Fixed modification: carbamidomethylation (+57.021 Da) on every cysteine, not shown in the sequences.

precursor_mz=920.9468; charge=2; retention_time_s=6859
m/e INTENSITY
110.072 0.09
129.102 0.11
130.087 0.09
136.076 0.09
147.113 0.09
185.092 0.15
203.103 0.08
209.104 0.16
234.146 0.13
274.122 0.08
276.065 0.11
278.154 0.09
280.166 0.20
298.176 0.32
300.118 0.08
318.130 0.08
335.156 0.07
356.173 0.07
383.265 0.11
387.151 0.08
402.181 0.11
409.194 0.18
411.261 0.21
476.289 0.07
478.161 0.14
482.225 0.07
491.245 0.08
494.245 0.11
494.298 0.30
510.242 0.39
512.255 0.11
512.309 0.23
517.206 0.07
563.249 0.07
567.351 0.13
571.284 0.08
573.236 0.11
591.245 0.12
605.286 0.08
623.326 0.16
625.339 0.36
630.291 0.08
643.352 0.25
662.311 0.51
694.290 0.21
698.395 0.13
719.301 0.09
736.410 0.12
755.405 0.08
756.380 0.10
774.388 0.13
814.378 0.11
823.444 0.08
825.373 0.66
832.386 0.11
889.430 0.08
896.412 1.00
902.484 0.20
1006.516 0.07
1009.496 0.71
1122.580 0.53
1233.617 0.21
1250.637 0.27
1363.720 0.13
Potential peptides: {"TTDCLQILAYGNQESK": "50%", "TTDCLQLLAYGNQESK": "50%"}
Peak annotations for the first candidate: y(1)-H2O (129.102) | y(1)-NH3 (130.087) | imm Y (136.076) | y(1) (147.113) | b(2)-H2O (185.092) | b(2) (203.103) | y(2) (234.146) | int CL (274.122) | int DC (276.065) | b(3)-H2O (300.118) | b(3) (318.130) | int CLQ (402.181) | b(4) (478.161) | y(4) (491.245) | int DCLQ (517.206) | a(5) (563.249) | b(5)-H2O (573.236) | b(5) (591.245) | y(5) (605.286) | y(6) (662.311) | b(6) (719.301) | b(7)-H2O (814.378) | y(7) (825.373) | b(7) (832.386) | y(8) (896.412) | y(9) (1009.496) | y(10) (1122.580) | y(11)-NH3 (1233.617) | y(11) (1250.637) | y(12) (1363.720)

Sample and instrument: Sample species: Homo sapiens. Sample conditions: material: stimulated saliva; extract: LysC and trypsin digest; method: nano-LC C18 reversed phase, Q Exactive HF, top12 DDA HCD. The experiment used HCD for fragmentation.